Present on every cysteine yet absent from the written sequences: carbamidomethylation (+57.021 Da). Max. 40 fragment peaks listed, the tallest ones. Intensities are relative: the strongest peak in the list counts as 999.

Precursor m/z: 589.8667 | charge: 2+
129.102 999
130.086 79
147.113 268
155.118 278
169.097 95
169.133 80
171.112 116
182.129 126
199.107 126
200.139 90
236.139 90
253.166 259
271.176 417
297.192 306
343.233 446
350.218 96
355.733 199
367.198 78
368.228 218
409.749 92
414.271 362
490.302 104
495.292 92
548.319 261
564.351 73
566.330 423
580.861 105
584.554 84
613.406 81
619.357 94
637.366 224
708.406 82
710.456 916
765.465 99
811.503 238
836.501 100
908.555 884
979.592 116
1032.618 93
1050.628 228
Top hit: KAAPTPAKVPAK [0.98]
Mods: none
Molecular formula: C54H95N15O14
Calculated monoisotopic mass: 1177.7183 Da
Error: +0.5 ppm
Share of listed intensity explained: 86%
Cleavages seen: 9 of 11
Observed mass: 1177.719 Da
Residues whose order the peaks leave open: V9-A11
Fragment annotation: [(129.102, "y1-18"), (710.456, "y7"), (908.555, "y9"), (566.330, "b6"), (271.176, "b3"), (414.271, "y4"), (297.192, "y3-18"), (147.113, "y1"), (548.319, "b6-18"), (253.166, "b3-18"), (811.503, "y8"), (1050.628, "y11"), (637.366, "b7"), (368.228, "b4"), (355.733, "y7^2"), (182.129, "b2-18"), (199.107, "internal PT"), (979.592, "y10"), (171.112, "internal PT-28"), (580.861, "precursor-18^2"), (490.302, "y10^2"), (765.465, "b8"), (350.218, "b4-18"), (169.097, "internal AP"), (619.357, "b7-18"), (1032.618, "b11"), (495.292, "internal PTPAK"), (200.139, "b2"), (613.406, "y6"), (130.086, "y1-17"), (367.198, "internal APTP"), (564.351, "internal PAKVPA")]

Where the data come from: Protein digestion was performed with trypsin. The data come from Orbitrap Fusion.